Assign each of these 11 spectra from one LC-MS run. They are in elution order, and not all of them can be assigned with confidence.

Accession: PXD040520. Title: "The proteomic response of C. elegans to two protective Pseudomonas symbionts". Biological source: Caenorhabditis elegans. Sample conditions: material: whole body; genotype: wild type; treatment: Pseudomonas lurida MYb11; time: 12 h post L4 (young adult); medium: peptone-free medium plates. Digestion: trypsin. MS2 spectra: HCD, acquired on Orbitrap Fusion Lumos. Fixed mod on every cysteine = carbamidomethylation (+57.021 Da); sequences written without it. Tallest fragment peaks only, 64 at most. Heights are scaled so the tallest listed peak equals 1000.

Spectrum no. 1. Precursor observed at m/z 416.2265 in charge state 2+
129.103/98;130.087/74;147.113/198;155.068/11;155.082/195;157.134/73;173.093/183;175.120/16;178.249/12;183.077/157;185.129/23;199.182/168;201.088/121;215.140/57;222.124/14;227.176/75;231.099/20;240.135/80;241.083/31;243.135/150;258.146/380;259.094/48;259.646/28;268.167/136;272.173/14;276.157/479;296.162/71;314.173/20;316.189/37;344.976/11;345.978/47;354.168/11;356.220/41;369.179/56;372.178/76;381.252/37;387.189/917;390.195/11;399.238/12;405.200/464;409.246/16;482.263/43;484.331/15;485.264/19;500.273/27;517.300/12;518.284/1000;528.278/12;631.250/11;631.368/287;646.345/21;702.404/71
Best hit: EAIIEEK 99%
Mods: none | Elemental formula: C36H62N8O14 | Precursor mass error: -0.1 ppm | Matched intensity: 88% | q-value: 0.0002 | From protein: Translationally-controlled tumor protein homolog (tct-1, Q93573) | Residues whose order the peaks leave open: none
Matched peaks: 518.284 is y4, 387.189 is y3-H2O, 276.157 is y2, 405.200 is y3, 258.146 is y2-H2O, 631.368 is y5, 147.113 is y1, 173.093 is a2, 199.182 is int(II-CO), 183.077 is b2-H2O, 243.135 is int(IE), 201.088 is b2, 129.103 is y1-H2O, 372.178 is int(IEE), 227.176 is int(II), 130.087 is y1-NH3, 157.134 is int(AI-CO), 702.404 is y6, 296.162 is b3-H2O, 215.140 is int(IE-CO), 259.094 is int(EE), 356.220 is int(IIE), 316.189 is y5^2, 241.083 is int(EE-H2O), 259.646 is y4^2, 500.273 is y4-H2O, 185.129 is int(AI), 314.173 is b3, 231.099 is int(EE-CO), 485.264 is int(IIEE), 409.246 is b4-H2O, 354.168 is int(IEE-H2O)

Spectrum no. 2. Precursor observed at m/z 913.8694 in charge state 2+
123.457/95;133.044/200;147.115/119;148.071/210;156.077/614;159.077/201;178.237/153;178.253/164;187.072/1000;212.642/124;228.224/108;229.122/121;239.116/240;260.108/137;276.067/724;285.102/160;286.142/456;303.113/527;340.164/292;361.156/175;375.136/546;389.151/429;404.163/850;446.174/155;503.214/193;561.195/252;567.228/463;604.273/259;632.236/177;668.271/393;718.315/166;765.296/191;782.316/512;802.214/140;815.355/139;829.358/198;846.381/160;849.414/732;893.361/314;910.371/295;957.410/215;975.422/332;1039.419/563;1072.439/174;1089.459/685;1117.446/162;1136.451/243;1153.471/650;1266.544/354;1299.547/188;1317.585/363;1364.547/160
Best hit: GEVCDLNEQNTYTM(+15.99)H 99%
Mods: oxidation on M14 | Elemental formula: C73H111N21O30S2 | Precursor mass error: -0.3 ppm | Matched intensity: 76% | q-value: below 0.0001 | From protein: Protein arginine N-methyltransferase 1 (prmt-1, Q9U2X0) | Residues whose order the peaks leave open: G1-E2
Matched peaks: 187.072 is b2, 404.163 is y3, 276.067 is int(CD), 1089.459 is y9-CH4SO, 1153.471 is y9, 156.077 is y1, 1039.419 is y8, 375.136 is int(VCD), 303.113 is y2, 782.316 is y6, 567.228 is y4, 286.142 is b3, 389.151 is int(EVC), 668.271 is y5, 1266.544 is y10, 975.422 is y8-CH4SO, 893.361 is y7-NH3, 910.371 is y7, 340.164 is y3-CH4SO, 604.273 is y5-CH4SO, 561.195 is b5, 1136.451 is y9-NH3, 239.116 is y2-CH4SO, 159.077 is a2, 133.044 is Imm-C(cam), 765.296 is y6-NH3, 718.315 is y6-CH4SO, 846.381 is y7-CH4SO, 1364.547 is y11-NH3, 285.102 is y2-H2O, 446.174 is b4, 260.108 is int(VC)

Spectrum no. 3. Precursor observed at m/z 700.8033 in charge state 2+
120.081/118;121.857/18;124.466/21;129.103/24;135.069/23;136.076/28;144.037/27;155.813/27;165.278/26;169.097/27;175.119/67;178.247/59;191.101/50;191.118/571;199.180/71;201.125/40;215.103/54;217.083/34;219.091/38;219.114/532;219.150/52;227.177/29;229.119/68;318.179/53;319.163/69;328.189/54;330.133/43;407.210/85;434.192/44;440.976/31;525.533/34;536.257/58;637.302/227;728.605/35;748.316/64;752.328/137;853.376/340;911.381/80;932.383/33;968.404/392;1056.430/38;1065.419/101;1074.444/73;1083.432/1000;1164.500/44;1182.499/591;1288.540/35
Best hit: AFVDDTDTETMR 99%
Mods: none | Elemental formula: C57H89N15O24S | Precursor mass error: -0.4 ppm | Matched intensity: 78% | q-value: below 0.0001 | From protein: glutamate--tRNA ligase (ears-1, Q23315) | Residues whose order the peaks leave open: A1-F2, T10-M11
Matched peaks: 1083.432 is y9, 1182.499 is y10, 191.118 is a2, 219.114 is b2, 968.404 is y8, 853.376 is y7, 637.302 is y5, 752.328 is y6, 120.081 is Imm-F, 1065.419 is y9-H2O, 407.210 is y3, 175.119 is y1, 536.257 is y4, 215.103 is int(VD), 318.179 is b3, 330.133 is int(VDD), 217.083 is int(DT)

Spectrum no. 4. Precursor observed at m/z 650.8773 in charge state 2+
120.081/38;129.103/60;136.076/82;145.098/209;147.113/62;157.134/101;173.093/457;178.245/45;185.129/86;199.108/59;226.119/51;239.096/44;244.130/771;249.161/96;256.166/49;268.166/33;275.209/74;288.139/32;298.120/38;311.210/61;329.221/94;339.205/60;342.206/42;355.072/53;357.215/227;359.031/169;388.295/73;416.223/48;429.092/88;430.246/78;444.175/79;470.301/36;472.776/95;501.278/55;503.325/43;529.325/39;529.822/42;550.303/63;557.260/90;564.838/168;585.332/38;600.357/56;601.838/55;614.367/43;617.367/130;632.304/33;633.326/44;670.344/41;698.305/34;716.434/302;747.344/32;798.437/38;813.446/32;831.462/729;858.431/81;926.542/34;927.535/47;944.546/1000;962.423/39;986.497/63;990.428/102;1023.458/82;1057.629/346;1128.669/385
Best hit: TAALLDVNDLKK 99%
Mods: none | Elemental formula: C57H101N15O19 | Precursor mass error: +0.2 ppm | Matched intensity: 76% | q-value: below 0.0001 | From protein: Eukaryotic translation initiation factor 3 subunit I (eif-3.I, Q965S8) | Residues whose order the peaks leave open: none
Matched peaks: 944.546 is y8, 244.130 is b3, 831.462 is y7, 173.093 is b2, 1128.669 is y10, 1057.629 is y9, 716.434 is y6, 357.215 is b4, 145.098 is a2, 564.838 is y10^2, 617.367 is y5, 157.134 is int(AL-CO), 472.776 is y8^2, 329.221 is a4, 185.129 is int(AL), 444.175 is int(DVND), 275.209 is y2, 388.295 is y3, 147.113 is y1, 129.103 is y1-H2O, 339.205 is b4-H2O, 600.357 is y11^2, 226.119 is b3-H2O, 256.166 is int(AAL), 503.325 is y4, 342.206 is int(LLD), 529.822 is y9^2 13C, 529.325 is y9^2, 798.437 is b8, 585.332 is b6, 470.301 is b5, 926.542 is y8-H2O, 813.446 is y7-H2O

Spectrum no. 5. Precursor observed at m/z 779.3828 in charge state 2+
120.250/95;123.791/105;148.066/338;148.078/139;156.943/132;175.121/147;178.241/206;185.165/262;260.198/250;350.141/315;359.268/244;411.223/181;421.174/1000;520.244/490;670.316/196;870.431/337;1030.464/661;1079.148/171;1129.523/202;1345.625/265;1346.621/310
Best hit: LVDTVCSLSSSAYR 90%
Mods: only the fixed ones | Elemental formula: C65H108N18O24S | Precursor mass error: +0.4 ppm | Matched intensity: 42% | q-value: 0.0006 | From protein: DNA damage-binding protein 1 (ddb-1, Q21554) | Residues whose order the peaks leave open: L1-V2, D3-T4, S7-L8, S9-Y13
Matched peaks: 1030.464 is y9, 870.431 is y8, 1346.621 is y12 13C, 1345.625 is y12, 185.165 is a2, 1129.523 is y10, 670.316 is y6, 411.223 is b4-H2O, 175.121 is y1

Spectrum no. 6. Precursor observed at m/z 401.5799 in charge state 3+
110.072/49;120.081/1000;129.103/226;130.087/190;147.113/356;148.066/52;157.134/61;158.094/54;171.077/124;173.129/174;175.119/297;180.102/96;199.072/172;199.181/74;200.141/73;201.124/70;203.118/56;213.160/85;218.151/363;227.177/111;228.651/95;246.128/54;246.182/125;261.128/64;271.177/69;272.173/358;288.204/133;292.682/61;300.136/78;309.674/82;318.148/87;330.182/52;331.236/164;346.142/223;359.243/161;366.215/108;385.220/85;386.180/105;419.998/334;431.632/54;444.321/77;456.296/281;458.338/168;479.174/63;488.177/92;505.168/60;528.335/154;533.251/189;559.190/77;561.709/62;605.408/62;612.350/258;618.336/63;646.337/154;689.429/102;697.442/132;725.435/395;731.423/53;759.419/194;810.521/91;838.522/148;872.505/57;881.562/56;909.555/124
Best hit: FGGRDILILAK 99%
Mods: none | Elemental formula: C56H95N15O14 | Precursor mass error: -0.4 ppm | Matched intensity: 38% | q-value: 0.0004 | From protein: Small ribosomal subunit protein eS7 (rps-7, Q23312) | Residues whose order the peaks leave open: G2-D5
Matched peaks: 120.081 is Imm-F, 218.151 is y2, 147.113 is y1, 129.103 is y1-H2O, 759.419 is b7, 130.087 is y1-NH3, 533.251 is b5, 331.236 is y3, 646.337 is b6, 528.335 is y10^2, 386.180 is int(GGRD), 385.220 is int(RDI), 444.321 is y4, 200.141 is y2-H2O, 201.124 is y2-NH3, 618.336 is a6, 872.505 is b8, 731.423 is a7

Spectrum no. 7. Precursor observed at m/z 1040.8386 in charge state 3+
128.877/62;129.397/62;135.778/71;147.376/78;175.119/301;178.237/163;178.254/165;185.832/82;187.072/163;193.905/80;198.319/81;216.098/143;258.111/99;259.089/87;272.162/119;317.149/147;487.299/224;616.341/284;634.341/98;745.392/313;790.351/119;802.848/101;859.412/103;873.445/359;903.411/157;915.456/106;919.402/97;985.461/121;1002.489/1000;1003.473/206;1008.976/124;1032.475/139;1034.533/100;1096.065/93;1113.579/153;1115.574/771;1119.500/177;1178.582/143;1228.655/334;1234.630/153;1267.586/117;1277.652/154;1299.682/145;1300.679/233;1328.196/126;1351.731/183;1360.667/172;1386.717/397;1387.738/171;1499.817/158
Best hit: GESQTSLEIM(+15.99)REEDISAILEQEEQAIR 90%
Mods: oxidation on M10 | Elemental formula: C128H214N36O52S | Precursor mass error: +0.4 ppm | Matched intensity: 58% | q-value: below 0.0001 | From protein: T-complex protein 1 subunit gamma (cct-3, Q9N4J8) | Residues whose order the peaks leave open: G1-E2, S3-D14, Q24-I26
Matched peaks: 1002.489 is y8, 1115.574 is y9, 1386.717 is y12, 873.445 is y7, 1228.655 is y10, 745.392 is y6, 175.119 is y1, 616.341 is y5, 487.299 is y4, 1003.473 is b18^2, 187.072 is b2, 1499.817 is y13, 317.149 is int(SQT), 1299.682 is y11, 216.098 is int(SQ), 985.461 is y8-NH3, 272.162 is int(ISA), 802.848 is b14-NH3^2, 258.111 is int(EQ)

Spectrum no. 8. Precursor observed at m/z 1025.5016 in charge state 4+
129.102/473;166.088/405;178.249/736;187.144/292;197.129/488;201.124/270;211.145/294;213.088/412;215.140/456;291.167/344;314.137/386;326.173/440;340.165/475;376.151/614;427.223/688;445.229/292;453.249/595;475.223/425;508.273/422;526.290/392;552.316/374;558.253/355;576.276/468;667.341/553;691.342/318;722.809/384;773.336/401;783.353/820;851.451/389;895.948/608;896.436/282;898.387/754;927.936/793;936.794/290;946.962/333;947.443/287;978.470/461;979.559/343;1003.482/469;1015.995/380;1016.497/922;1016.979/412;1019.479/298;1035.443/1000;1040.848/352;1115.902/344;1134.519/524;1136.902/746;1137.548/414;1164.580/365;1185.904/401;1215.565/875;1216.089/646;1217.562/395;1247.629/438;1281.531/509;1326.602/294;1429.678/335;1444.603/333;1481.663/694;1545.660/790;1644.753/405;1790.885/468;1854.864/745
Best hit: LTETVM(+15.99)PQNLVDALKPDYVTPLVTYM(+15.99)VHDSFEESGK 90%
Mods: oxidation on M6 and oxidation on M26 | Elemental formula: C182H284N42O61S2 | Precursor mass error: -2.0 ppm | Matched intensity: 62% | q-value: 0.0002 | From protein: SCP2 domain-containing protein (dhs-28, Q21481) | Residues whose order the peaks leave open: L1-T2, E3-T4, P7-K15, P16-V19, P21-L22, S30-E33, S34-K36
Matched peaks: 1035.443 is y9, 1215.565 is y21^2, 783.353 is y7, 927.936 is y16^2, 1545.660 is y13, 898.387 is y8, 1136.902 is y30^3, 1854.864 is y16, 1481.663 is y13-CH4SO, 427.223 is b4-H2O, 376.151 is int(PDY), 453.249 is int(PQNL), 667.341 is int(PQNLVD), 1134.519 is y10, 1281.531 is y11, 197.129 is b2-H2O, 340.165 is int(PQN), 129.102 is y1-H2O, 978.470 is y17^2, 215.140 is b2, 326.173 is b3-H2O, 475.223 is int(PDYV), 213.088 is int(PD), 1644.753 is y14, 773.336 is y13^2, 1185.904 is y31^3, 526.290 is b5-H2O, 722.809 is y12^2, 552.316 is int(PQNLV), 291.167 is y3, 1444.603 is y12, 691.342 is b6, 1019.479 is y18-NH3^2, 211.145 is int(PL), 187.144 is a2, 445.229 is b4, 201.124 is int(TV)

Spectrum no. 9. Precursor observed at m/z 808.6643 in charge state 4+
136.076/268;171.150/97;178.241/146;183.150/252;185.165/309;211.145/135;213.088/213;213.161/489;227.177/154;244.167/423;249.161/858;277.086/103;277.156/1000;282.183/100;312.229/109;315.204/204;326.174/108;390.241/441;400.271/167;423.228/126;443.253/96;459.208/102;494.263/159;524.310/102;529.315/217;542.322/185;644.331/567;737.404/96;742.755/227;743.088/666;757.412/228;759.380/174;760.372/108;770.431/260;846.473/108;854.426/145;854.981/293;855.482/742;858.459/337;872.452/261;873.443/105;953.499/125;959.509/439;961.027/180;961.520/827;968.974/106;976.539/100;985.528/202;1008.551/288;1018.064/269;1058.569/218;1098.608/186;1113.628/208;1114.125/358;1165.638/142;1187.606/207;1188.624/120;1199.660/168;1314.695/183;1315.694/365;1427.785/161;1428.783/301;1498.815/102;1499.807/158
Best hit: VIVTEIDPINALQAAM(+15.99)EGYEVTTLEEAAPK 90%
Mods: oxidation on M16 | Elemental formula: C142H231N33O50S | Precursor mass error: +0.4 ppm | Matched intensity: 28% | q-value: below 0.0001 | From protein: Adenosylhomocysteinase (ahcy-1, P27604) | Residues whose order the peaks leave open: V1-I2, T4-E5, I6-D7, P8-E20, E25-A27, P29-K30
Matched peaks: 644.331 is y6, 213.161 is b2, 959.509 is y9, 244.167 is y2, 858.459 is y8, 185.165 is a2, 136.076 is Imm-Y, 770.431 is b7, 757.412 is y7, 1058.569 is y10, 315.204 is y3, 542.322 is b5, 312.229 is b3, 326.174 is int(IDP), 760.372 is y14-NH3^2, 459.208 is int(TEID), 524.310 is b5-H2O, 443.253 is int(IVTE)
Looks chimeric with: YIILPDPLALDTLLIDDEPRK, 3+, precursor 808.45. Ions: 277.156 is b2, 390.241 is b3, 400.271 is y3, 529.315 is y4, 872.452 is y7, 1199.660 is y10, 1314.695 is y11, 1427.785 is y12, 1498.815 is y13

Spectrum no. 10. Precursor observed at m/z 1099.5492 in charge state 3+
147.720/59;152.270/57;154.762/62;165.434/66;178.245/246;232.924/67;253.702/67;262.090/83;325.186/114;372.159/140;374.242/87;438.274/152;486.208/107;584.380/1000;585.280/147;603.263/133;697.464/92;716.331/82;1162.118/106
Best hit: ELM(+15.99)NVPDNFEILFM(+15.99)QGGGTGQFAAIPLNLK 60%
Matched peaks: 584.380 is y5, 438.274 is int(IPLN), 585.280 is b5-H2O, 372.159 is b3-H2O, 325.186 is int(PLN), 486.208 is b4-H2O, 697.464 is y6, 374.242 is y3

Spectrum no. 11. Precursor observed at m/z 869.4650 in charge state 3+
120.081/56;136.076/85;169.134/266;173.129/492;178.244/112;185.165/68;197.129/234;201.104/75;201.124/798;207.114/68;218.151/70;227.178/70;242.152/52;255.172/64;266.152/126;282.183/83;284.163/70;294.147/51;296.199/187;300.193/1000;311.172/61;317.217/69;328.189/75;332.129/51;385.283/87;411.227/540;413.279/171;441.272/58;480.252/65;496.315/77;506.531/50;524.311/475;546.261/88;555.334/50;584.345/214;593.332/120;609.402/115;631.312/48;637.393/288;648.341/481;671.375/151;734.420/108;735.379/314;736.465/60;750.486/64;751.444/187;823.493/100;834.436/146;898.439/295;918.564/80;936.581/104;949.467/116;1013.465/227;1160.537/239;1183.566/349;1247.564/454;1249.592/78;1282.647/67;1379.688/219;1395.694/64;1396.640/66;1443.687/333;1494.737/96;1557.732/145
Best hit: SIVLPVVDLINPVSFDYSPSM(+15.99)VAK 99%
Mods: oxidation on M21 | Elemental formula: C120H192N26O36S | Precursor mass error: +0.7 ppm | Matched intensity: 85% | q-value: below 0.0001 | From protein: Probable N-acetylgalactosaminyltransferase 8 (gly-8, O45293) | Residues whose order the peaks leave open: S1-I2, P5-V6, V7-D8, P12-V13, P19-M21, A23-K24
Matched peaks: 300.193 is b3, 201.124 is b2, 411.227 is int(PVVD), 173.129 is a2, 648.341 is y6, 524.311 is int(PVVDL), 1247.564 is y11, 1183.566 is y11-CH4SO, 1443.687 is y13, 735.379 is y7, 898.439 is y8, 637.393 is int(PVVDLI), 169.134 is int(PV-CO), 1160.537 is y10, 197.129 is int(PV), 1013.465 is y9, 1379.688 is y13-CH4SO, 584.345 is y6-CH4SO, 296.199 is int(PVV), 413.279 is b4, 671.375 is y7-CH4SO, 834.436 is y8-CH4SO, 1557.732 is y14, 266.152 is int(PVS-H2O), 949.467 is y9-CH4SO, 609.402 is b6, 936.581 is b9, 823.493 is b8, 546.261 is int(PVSFD), 385.283 is a4, 136.076 is Imm-Y, 282.183 is b3-H2O, 918.564 is b9-H2O, 328.189 is int(VDL), 284.163 is int(PVS), 218.151 is y2, 227.178 is int(LI), 317.217 is y3, 311.172 is int(NPV), 441.272 is int(VDLI), 120.081 is Imm-F, 332.129 is int(PSM(+15.99)), 631.312 is y6-NH3